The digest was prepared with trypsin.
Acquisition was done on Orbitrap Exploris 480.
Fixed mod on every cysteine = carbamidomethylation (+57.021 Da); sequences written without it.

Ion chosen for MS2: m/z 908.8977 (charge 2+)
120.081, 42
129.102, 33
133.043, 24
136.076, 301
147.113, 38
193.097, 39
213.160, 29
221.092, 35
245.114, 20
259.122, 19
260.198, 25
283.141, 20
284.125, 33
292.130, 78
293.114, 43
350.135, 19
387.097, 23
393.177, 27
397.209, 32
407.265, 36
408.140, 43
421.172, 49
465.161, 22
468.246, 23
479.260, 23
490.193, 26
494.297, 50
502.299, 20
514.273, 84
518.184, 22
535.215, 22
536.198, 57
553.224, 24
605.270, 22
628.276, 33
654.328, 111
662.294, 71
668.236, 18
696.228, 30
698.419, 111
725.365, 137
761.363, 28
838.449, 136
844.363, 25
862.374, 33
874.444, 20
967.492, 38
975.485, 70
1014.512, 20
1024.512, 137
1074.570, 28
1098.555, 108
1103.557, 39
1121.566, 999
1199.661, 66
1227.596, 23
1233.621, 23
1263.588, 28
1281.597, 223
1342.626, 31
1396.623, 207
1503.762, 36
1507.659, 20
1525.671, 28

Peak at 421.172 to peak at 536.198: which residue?
The gap is 115.026, which matches aspartate (D), residue mass 115.027.

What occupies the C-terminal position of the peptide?
It is lysine (K).

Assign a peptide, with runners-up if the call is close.
1) AGYEDCPGELACSFLK | 0.99

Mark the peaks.
1121.566 is y10, 136.076 is imm Y, 1281.597 is y11, 1396.623 is y12, 725.365 is y6, 1024.512 is y9, 838.449 is y7, 654.328 is y5, 292.130 is b3, 536.198 is b5, 494.297 is y4, 421.172 is b4, 293.114 is int. YE, 408.140 is int. YED, 120.081 is imm F, 1103.557 is y10-H2O, 193.097 is int. GY-CO, 967.492 is y8, 147.113 is y1, 407.265 is y3, 221.092 is int. GY, 129.102 is y1-H2O, 284.125 is int. PGE, 628.276 is int. PGELAC, 397.209 is int. PGEL, 696.228 is b6, 1263.588 is y11-H2O, 1525.671 is y13, 393.177 is a4, 260.198 is y2, 133.043 is imm C(cam), 468.246 is int. PGELA, 518.184 is b5-H2O, 465.161 is int. GYED, 1507.659 is y13-H2O, 350.135 is int. GYE, 668.236 is a6

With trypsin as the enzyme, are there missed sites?
No site was missed.

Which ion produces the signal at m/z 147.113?
The signal at m/z 147.113 corresponds to y1, namely the last residue (K), charge 1+.

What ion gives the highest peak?
m/z 1121.566 is due to y10, that is, the last 10 residues (PGELACSFLK), charge 1+.